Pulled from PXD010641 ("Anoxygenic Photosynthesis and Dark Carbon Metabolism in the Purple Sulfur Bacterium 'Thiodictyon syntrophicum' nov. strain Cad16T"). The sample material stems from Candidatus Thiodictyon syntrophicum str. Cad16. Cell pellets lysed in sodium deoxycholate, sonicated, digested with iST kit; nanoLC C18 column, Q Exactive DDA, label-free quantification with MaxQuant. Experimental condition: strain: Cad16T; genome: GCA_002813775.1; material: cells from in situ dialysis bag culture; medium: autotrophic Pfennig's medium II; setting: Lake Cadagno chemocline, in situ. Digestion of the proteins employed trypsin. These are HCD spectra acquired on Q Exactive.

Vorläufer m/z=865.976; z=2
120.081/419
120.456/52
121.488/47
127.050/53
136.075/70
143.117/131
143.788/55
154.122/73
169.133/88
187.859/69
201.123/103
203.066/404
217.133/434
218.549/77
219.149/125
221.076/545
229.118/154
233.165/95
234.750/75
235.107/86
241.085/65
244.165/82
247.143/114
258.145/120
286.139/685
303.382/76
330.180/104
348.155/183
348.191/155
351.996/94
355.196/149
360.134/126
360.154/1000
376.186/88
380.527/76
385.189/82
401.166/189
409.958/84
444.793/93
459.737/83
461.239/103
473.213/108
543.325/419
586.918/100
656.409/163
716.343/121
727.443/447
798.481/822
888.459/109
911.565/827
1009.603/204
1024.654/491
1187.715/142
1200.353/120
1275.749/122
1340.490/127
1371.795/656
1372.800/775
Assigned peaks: 120.08 is Imm-F | 136.08 is Imm-Y | 201.12 is internal-VT | 217.13 is a2 | 330.18 is y3-NH3 | 348.16 is internal-PSY | 360.15 is b3 | 461.24 is internal-PSYL | 543.33 is y5 | 656.41 is y6 | 727.44 is y7 | 798.48 is y8 | 911.57 is y9 | 1024.65 is y10 | 1187.72 is y11 | 1371.80 is y13 | 1372.80 is y13 isotope
Call: PFDPSYLLAALPVTAR, 99%
Chemical formula: C82H127N19O22 | Calculated monoisotopic mass: 1729.9403 Da | Backbone bonds with an ion: 8 of 15 | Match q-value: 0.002 | Protein match: Pyruvate-flavodoxin oxidoreductase (THSYN_04340, A0A2K8U3Z8) | Organism: Candidatus Thiodictyon